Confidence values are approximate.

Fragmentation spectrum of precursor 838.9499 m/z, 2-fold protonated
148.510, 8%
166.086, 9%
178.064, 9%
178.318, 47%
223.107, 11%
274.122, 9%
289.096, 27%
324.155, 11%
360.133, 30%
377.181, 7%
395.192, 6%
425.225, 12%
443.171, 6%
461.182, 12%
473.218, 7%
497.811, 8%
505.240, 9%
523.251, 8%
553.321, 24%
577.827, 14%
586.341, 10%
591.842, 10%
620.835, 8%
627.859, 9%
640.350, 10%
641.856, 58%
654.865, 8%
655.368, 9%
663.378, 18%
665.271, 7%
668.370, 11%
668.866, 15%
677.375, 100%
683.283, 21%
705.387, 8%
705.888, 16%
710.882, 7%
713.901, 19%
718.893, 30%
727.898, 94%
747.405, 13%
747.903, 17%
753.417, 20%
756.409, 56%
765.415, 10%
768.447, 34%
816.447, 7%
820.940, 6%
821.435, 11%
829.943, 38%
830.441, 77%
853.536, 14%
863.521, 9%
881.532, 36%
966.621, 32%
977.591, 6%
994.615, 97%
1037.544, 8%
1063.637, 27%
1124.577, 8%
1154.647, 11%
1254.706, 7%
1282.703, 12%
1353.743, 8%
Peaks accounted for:
y1 +F 166.086
y2 +G 223.107
y3 +T 324.155
y4 +A 395.192
y5 +Q 523.251
y6 +C(+57.02) 683.283
y9 +KLI 1037.544
y10 +S 1124.577
y13^2 +PRK 753.417
b4 425.225
b5 +K 553.321
b6 +S 640.350
b7 +K 768.447
b8 +L 881.532
b9 +I 994.615
b9^2 497.811
b10 +C(+57.02) 1154.647
b10^2 577.827
b11 +Q 1282.703
b11^2 641.856
b12 +A 1353.743
b12^2 677.375
b13^2 +T 727.898
b14^2 +G 756.409
y4-H2O 377.181
y5-H2O 505.240
y6-H2O 665.271
b8-H2O 863.521
b9-NH3 977.591
b12-H2O^2 668.370
b12-NH3^2 668.866
b13-H2O^2 718.893
b14-H2O^2 747.405
a8 853.536
a9 966.621
a11 1254.706
p-H2O^2 829.943
p-NH3^2 830.441
int IC(+57.02) 274.122
int C(+57.02)Q 289.096
int C(+57.02)QA 360.133
int C(+57.02)QAT 461.182
int IC(+57.02)QA 473.218
b14-H2O^2 isotope 747.903
Candidate peptides:
* GNPRKSKLIC(+57.02)QATGF | 99%
Mods: carbamidomethylation on C10
Explained intensity: 80%
Backbone bonds with an ion: 12 of 14

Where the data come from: The sample was taken from Homo sapiens. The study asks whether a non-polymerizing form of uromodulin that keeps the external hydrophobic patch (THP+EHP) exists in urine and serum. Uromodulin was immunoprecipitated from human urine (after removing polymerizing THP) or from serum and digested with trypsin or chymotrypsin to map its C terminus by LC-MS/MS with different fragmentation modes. The sample: method: Orbitrap Fusion Lumos, chymotrypsin digest, EThcD. Cleavage enzyme: chymotrypsin. Precursor fragmentation: HCD.